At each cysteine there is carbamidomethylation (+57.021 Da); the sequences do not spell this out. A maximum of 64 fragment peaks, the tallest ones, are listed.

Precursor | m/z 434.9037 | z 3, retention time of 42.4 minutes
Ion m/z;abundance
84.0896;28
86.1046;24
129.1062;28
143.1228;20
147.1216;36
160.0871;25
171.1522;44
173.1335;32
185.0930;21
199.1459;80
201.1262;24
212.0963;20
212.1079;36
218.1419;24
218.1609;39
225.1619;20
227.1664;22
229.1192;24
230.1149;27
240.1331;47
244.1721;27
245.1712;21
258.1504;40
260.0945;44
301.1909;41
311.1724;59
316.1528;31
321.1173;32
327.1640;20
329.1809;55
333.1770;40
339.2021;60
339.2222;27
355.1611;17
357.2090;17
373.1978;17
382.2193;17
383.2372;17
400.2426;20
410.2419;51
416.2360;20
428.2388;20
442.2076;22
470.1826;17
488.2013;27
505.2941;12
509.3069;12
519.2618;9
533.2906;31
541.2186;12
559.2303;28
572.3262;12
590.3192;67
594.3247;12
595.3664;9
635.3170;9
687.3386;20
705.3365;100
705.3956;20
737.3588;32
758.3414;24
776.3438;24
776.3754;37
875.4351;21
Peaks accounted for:
m/z 333.1770: y(3) +DAK
m/z 533.2906: y(5) +SL
m/z 590.3192: y(6) +G
m/z 705.3365: y(7) +N[+0.9840]
m/z 776.3754: y(8) +A
m/z 875.4351: y(9) +V
m/z 199.1459: b(2) +VV
m/z 357.2090: b(4) +AS
m/z 201.1262: y(2)-17
m/z 316.1528: y(3)-17
m/z 687.3386: y(7)-18
m/z 339.2021: b(4)-18
m/z 410.2419: b(5)-18
m/z 509.3069: b(6)-18
m/z 171.1522: a(2)
m/z 230.1149: ASA internal
m/z 329.1809: VASA internal
Likeliest peptide: VVASAVAN[+0.9840]GSLDAK
Match confidence: 99%
Modified residues: deamidation on N8
Chemical formula: C55H95N15O21
Calculated mass: 1301.6827 Da
Explained intensity: 38%
Bond coverage: 8 of 13
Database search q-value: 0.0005
Species: Helicobacter pylori
Precursor neutral mass: 1301.689 Da

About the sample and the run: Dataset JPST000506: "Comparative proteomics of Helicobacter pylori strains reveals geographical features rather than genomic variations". Sample details: organism: Helicobacter pylori. Peptides were produced with trypsin as the protease.